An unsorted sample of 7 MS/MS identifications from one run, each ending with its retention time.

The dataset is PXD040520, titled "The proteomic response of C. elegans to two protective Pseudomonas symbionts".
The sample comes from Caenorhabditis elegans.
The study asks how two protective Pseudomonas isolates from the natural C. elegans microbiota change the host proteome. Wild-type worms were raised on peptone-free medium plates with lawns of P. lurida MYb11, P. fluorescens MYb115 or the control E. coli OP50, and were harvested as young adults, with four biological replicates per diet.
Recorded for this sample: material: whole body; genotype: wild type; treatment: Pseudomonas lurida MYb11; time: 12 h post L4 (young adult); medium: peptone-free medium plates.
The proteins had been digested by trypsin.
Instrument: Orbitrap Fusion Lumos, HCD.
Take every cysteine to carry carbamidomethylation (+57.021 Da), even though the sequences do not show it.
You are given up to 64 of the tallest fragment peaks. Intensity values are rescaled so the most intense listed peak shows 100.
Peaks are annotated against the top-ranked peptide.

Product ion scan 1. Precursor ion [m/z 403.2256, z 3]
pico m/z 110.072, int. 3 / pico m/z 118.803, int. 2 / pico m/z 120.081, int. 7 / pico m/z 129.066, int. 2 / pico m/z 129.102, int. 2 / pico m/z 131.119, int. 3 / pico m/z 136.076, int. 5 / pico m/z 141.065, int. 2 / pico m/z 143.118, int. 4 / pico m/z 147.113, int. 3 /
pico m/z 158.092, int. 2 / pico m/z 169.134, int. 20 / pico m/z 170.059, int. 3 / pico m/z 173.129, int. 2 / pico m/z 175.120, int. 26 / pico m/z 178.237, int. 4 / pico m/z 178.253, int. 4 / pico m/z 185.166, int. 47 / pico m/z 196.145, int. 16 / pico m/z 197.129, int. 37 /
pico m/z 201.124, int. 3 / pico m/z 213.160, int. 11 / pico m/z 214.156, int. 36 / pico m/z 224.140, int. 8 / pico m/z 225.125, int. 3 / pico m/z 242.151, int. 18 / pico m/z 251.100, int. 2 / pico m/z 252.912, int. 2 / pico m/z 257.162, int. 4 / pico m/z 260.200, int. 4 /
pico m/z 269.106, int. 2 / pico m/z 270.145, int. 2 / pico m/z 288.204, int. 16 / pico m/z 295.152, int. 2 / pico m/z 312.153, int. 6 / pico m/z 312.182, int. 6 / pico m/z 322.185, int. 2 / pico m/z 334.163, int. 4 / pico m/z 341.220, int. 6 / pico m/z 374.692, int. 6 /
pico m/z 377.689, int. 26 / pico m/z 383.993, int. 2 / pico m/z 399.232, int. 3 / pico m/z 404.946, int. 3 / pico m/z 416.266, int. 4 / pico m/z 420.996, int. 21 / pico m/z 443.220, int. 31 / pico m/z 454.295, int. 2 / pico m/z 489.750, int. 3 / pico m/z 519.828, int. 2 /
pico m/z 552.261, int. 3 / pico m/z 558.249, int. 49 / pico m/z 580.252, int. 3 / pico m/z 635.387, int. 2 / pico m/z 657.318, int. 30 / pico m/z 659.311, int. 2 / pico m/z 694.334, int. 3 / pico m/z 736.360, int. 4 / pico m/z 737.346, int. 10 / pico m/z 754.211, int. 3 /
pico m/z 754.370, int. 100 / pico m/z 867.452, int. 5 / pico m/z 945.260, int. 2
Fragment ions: [(175.120, "y1"), (312.182, "y2"), (443.220, "y3"), (558.249, "y4"), (657.318, "y5"), (754.370, "y6"), (377.689, "y6²⁺"), (867.452, "y7"), (213.160, "b2"), (341.220, "b3"), (158.092, "y1-NH3"), (295.152, "y2-NH3"), (736.360, "y6-H2O"), (737.346, "y6-NH3"), (489.750, "y8-NH3²⁺"), (185.166, "a2"), (169.134, "internal PV-CO"), (197.129, "internal PV"), (214.156, "internal IQ-CO"), (242.151, "internal IQ"), (269.106, "internal MH"), (110.072, "immonium H")]
Ranked matches:
1) VIQLPVDMHR, 99%
Retention time: 96.1 min

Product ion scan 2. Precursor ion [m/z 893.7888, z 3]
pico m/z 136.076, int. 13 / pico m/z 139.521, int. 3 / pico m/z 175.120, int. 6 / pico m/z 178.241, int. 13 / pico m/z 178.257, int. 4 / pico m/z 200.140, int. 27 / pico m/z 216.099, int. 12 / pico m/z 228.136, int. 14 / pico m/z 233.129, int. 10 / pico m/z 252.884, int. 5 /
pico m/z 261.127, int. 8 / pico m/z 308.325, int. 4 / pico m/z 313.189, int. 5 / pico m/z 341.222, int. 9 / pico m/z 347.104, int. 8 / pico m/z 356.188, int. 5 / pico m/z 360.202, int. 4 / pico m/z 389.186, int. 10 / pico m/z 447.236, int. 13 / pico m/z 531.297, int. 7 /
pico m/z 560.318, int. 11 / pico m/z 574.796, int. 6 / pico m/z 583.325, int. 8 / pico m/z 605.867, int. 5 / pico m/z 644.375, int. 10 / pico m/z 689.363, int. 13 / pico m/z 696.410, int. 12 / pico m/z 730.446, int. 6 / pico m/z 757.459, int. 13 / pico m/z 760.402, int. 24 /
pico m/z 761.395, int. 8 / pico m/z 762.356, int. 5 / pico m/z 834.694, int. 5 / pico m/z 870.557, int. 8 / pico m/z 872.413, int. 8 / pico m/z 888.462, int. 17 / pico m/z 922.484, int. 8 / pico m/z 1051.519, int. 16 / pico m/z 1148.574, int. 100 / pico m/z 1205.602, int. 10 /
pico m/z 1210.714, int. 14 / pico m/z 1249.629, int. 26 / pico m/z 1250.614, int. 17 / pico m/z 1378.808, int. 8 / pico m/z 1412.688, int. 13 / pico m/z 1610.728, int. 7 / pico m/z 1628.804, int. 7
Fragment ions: [(175.120, "y1"), (360.202, "y3"), (447.236, "y4"), (560.318, "y5"), (689.363, "y6"), (760.402, "y7"), (888.462, "y8"), (1051.519, "y9"), (1148.574, "y10"), (574.796, "y10²⁺"), (1249.629, "y11"), (1412.688, "y12"), (228.136, "b2"), (341.222, "b3"), (583.325, "b5"), (696.410, "b6"), (922.484, "b8-NH3"), (200.140, "a2"), (216.099, "internal SQ"), (233.129, "internal PY-CO"), (261.127, "internal PY"), (389.186, "internal PYQ"), (136.076, "immonium Y")]
Ranked matches:
1) NILQNIGWISQYTPYQAEISQGR, 99%
Retention time: 156.9 min

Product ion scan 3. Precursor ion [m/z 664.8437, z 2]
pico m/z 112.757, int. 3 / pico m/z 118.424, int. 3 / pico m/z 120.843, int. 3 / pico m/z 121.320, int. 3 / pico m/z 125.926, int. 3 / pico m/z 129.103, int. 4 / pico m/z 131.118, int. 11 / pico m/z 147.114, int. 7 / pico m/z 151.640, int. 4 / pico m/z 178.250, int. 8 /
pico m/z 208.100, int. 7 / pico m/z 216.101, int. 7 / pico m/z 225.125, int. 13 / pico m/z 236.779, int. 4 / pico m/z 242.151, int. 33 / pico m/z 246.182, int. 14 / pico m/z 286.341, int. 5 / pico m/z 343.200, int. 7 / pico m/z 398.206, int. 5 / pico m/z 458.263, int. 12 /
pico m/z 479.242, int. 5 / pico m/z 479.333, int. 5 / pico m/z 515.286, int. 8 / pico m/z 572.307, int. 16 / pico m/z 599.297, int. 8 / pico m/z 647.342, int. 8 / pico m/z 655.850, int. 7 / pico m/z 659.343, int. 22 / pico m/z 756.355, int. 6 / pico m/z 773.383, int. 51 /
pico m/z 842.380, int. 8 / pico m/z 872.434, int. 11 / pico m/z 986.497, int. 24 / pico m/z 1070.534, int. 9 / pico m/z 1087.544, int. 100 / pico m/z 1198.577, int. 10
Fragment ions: [(147.114, "y1"), (246.182, "y2"), (458.263, "y4"), (515.286, "y5"), (572.307, "y6"), (659.343, "y7"), (773.383, "y8"), (986.497, "y10"), (1087.544, "y11"), (242.151, "b2"), (343.200, "b3"), (129.103, "y1-H2O"), (756.355, "y8-NH3"), (1198.577, "y12-NH3"), (599.297, "y12-H2O²⁺"), (225.125, "b2-NH3"), (216.101, "internal TN")]
Ranked matches:
1) IQTNVNSGGPDVK, 99%
Retention time: 49.0 min

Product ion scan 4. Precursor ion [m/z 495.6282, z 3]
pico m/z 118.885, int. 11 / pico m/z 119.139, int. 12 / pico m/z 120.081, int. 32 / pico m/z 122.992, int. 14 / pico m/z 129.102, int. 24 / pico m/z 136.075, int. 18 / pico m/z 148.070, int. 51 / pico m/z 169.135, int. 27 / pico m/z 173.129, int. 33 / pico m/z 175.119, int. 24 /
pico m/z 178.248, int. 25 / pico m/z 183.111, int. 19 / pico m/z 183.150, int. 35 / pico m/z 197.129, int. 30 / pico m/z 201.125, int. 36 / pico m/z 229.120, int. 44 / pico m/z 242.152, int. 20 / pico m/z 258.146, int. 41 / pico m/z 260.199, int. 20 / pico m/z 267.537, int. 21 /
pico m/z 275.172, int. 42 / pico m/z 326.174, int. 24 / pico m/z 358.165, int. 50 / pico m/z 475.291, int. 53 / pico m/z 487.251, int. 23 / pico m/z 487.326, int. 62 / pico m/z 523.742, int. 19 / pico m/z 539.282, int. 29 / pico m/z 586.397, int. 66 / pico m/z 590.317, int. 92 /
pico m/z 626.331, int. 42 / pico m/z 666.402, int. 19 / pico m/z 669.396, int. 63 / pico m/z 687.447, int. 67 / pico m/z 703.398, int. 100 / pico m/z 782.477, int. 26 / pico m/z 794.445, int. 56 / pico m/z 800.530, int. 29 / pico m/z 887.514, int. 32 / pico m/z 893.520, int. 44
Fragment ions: [(275.172, "y2"), (475.291, "y4"), (590.317, "y5"), (703.398, "y6"), (887.514, "y8"), (669.396, "b6"), (782.477, "b7"), (129.102, "y1-H2O"), (258.146, "y2-NH3")]
Ranked matches:
1) IKDLQALLDSIQK, 99%
Retention time: 129.2 min

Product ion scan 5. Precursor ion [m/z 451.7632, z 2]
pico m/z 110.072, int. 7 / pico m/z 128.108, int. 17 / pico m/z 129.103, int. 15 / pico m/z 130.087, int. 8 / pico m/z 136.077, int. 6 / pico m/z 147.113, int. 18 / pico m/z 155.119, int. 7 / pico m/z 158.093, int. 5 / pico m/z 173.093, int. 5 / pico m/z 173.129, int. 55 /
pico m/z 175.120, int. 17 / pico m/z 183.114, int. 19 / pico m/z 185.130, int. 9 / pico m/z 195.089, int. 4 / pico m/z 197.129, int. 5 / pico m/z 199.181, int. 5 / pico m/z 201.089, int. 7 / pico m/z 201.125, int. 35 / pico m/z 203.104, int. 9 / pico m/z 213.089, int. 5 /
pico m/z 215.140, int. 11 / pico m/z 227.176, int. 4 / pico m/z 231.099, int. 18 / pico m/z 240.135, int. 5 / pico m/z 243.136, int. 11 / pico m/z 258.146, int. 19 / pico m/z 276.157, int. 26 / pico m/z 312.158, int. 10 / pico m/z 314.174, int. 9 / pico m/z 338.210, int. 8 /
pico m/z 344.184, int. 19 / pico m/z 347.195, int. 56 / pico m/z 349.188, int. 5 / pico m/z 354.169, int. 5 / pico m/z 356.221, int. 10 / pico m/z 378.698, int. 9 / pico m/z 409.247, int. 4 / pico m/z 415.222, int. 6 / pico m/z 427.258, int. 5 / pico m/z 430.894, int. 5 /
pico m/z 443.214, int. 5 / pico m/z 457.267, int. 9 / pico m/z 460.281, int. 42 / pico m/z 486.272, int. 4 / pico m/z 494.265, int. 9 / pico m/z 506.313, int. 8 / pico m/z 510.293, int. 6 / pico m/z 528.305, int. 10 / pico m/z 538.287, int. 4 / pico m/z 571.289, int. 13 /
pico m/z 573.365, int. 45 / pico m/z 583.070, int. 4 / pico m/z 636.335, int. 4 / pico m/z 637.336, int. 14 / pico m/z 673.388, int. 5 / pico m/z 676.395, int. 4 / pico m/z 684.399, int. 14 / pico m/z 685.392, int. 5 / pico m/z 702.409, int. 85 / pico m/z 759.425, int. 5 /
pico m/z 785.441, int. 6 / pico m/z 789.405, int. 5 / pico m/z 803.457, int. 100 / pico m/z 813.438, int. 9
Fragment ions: [(147.113, "y1"), (276.157, "y2"), (347.195, "y3"), (460.281, "y4"), (573.365, "y5"), (702.409, "y6"), (803.457, "y7"), (201.125, "b2"), (129.103, "y1-H2O"), (130.087, "y1-NH3"), (258.146, "y2-H2O"), (684.399, "y6-H2O"), (785.441, "y7-H2O"), (183.114, "b2-H2O"), (312.158, "b3-H2O"), (173.129, "a2"), (173.093, "internal AE-CO"), (185.130, "internal LA"), (199.181, "internal IL-CO"), (201.089, "internal AE"), (203.104, "internal TE-CO"), (213.089, "internal TE-H2O"), (215.140, "internal EI-CO"), (227.176, "internal IL"), (231.099, "internal TE"), (243.136, "internal EI"), (314.174, "internal LAE"), (338.210, "internal EIL-H2O"), (344.184, "internal TEI"), (356.221, "internal EIL"), (427.258, "internal EILA"), (457.267, "internal TEIL")]
Ranked matches:
1) VTEILAEK, 99%
Retention time: 60.4 min

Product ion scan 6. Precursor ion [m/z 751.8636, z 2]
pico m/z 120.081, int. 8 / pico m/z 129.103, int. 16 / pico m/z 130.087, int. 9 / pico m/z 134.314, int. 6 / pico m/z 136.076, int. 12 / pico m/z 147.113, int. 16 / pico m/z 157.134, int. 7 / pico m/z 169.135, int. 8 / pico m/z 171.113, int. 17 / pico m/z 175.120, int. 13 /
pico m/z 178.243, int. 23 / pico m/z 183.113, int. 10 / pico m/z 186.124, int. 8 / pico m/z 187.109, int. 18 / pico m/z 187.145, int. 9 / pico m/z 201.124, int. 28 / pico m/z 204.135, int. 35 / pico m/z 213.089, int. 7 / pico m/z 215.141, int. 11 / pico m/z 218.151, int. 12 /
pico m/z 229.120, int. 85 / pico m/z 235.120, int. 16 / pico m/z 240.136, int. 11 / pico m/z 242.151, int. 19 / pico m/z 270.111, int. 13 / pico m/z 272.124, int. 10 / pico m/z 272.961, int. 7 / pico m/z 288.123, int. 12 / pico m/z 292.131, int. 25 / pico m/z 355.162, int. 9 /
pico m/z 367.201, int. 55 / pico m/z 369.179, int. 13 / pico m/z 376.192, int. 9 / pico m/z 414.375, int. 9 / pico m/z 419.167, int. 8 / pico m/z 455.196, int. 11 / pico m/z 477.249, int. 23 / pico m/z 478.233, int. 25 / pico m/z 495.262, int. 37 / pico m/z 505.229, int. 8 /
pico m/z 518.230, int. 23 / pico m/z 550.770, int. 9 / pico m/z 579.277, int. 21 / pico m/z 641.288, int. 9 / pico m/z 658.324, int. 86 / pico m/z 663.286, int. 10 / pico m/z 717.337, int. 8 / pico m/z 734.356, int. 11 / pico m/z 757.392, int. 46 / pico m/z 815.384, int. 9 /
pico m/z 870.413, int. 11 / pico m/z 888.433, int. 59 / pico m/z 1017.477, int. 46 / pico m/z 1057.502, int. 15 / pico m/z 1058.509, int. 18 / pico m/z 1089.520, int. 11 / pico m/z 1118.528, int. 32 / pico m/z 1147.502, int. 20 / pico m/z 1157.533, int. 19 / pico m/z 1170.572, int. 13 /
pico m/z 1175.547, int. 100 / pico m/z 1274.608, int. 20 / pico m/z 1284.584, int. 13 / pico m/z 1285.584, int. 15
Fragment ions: [(147.113, "y1"), (204.135, "y2"), (367.201, "y3"), (495.262, "y4"), (658.324, "y5"), (757.392, "y6"), (888.433, "y7"), (1017.477, "y8"), (1118.528, "y9"), (1175.547, "y10"), (1274.608, "y11"), (229.120, "b2"), (129.103, "y1-H2O"), (130.087, "y1-NH3"), (186.124, "y2-H2O"), (187.109, "y2-NH3"), (477.249, "y4-H2O"), (478.233, "y4-NH3"), (1157.533, "y10-H2O"), (579.277, "y10-H2O²⁺"), (201.124, "a2"), (270.111, "internal GTE-H2O"), (272.124, "internal DVG"), (288.123, "internal GTE"), (292.131, "internal YQ"), (455.196, "internal YQY"), (136.076, "immonium Y")]
Ranked matches:
1) LDVGTEMVYQYGK, 99%
Retention time: 111.8 min

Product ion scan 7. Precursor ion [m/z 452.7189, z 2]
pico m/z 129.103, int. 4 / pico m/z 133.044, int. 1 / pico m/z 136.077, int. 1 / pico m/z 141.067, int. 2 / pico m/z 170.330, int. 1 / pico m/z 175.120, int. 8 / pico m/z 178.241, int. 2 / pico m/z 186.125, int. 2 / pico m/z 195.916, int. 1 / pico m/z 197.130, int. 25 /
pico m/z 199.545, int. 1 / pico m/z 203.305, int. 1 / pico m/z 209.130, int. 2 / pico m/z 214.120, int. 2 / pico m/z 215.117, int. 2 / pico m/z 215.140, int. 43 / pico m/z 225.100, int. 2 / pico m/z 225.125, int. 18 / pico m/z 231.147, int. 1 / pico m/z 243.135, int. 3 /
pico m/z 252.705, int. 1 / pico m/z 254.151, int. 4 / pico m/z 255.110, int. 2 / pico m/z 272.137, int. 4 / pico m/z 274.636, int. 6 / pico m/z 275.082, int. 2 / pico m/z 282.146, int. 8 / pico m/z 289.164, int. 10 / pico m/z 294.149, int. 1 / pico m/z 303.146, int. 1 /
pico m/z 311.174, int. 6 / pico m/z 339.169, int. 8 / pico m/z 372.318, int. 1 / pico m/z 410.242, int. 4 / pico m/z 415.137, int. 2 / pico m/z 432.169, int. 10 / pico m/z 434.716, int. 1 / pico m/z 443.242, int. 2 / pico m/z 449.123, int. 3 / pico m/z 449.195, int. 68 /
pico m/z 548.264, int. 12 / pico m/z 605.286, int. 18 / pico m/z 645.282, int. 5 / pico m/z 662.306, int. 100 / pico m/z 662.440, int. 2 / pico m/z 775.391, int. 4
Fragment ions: [(175.120, "y1"), (289.164, "y2"), (449.195, "y3"), (548.264, "y4"), (274.636, "y4²⁺"), (605.286, "y5"), (303.146, "y5²⁺"), (662.306, "y6"), (775.391, "y7"), (243.135, "b2"), (272.137, "y2-NH3"), (432.169, "y3-NH3"), (645.282, "y6-NH3"), (225.125, "b2-H2O"), (282.146, "b3-H2O"), (339.169, "b4-H2O"), (215.140, "a2"), (214.120, "internal GGV"), (275.082, "internal CN"), (133.044, "immonium C(cam)")]
Ranked matches:
1) ELGGVCNR, 99%
Retention time: 36.7 min